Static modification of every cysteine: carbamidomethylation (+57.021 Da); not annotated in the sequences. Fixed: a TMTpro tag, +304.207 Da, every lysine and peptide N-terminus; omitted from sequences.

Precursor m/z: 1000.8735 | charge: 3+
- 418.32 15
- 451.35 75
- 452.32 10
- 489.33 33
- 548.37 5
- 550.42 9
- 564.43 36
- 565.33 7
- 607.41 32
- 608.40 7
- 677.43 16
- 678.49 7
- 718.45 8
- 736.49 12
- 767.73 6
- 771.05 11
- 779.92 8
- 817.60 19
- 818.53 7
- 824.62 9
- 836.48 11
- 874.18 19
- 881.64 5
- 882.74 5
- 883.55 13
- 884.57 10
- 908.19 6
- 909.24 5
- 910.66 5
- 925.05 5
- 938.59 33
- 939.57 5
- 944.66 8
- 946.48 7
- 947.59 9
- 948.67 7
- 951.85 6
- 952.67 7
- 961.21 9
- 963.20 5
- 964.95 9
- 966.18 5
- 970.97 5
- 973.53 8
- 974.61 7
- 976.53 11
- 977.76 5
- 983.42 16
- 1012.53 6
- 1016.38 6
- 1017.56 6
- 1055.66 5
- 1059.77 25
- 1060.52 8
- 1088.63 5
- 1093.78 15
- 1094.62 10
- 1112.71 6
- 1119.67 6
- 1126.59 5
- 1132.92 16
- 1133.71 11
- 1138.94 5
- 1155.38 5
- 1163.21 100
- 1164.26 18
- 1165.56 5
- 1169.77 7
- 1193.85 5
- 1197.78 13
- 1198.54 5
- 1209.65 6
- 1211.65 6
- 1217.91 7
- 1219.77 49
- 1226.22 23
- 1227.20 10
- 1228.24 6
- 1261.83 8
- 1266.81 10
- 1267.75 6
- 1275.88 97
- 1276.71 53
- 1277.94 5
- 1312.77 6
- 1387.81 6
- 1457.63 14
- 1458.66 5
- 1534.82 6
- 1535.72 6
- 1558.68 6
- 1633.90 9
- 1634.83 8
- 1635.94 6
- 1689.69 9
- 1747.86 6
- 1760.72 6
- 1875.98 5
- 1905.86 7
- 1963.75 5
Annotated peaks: 418.32 (b(1)), 451.35 (y(1)), 452.32 (y(1) isotope), 489.33 (b(2)), 550.42 (y(2)), 607.41 (y(3)), 608.40 (y(3) isotope), 736.49 (y(4)), 817.60 (b(13) 2+), 836.48 (b(6)-H2O), 874.18 (b(14) 2+), 883.55 (y(5)), 938.59 (b(15) 2+), 1012.53 (y(6)), 1059.77 (b(17) 2+), 1132.92 (b(18) 2+), 1197.78 (b(19) 2+), 1226.22 (b(20) 2+), 1266.81 (b(21)-H2O 2+), 1275.88 (b(21) 2+), 1534.82 (b(12)), 1535.72 (b(12) isotope), 1633.90 (b(13)), 1634.83 (b(13) isotope), 1875.98 (b(15))
Peptide call: IAPPGNYDTSDVVLELEFEGVK
Conf.: very high
Alternative assignments: nothing close
Mods: only the fixed ones
Calculated mass: 2999.5989 Da
Explained intensity: 40%
Bonds covered: 12 of 21
Protein: V-type proton ATPase catalytic subunit A (ATP6V1A, P38606)
Taxon: Homo sapiens
Order not fixed by the main ion series: P3-V12

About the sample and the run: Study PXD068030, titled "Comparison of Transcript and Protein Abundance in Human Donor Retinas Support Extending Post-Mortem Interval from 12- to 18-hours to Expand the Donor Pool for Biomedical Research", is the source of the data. The sample was sourced from Homo sapiens. Experimental condition: material: retina (macular punch inferior to fovea); mixed in multiplex: post-mortem interval 12 h and 18 h, 7 donors; fraction: high pH fraction 26% acetonitrile. Proteins were digested with trypsin. Precursors were fragmented using CID; instrument: Orbitrap Eclipse. Fragment masses are of low resolution, good to about 0.5 m/z.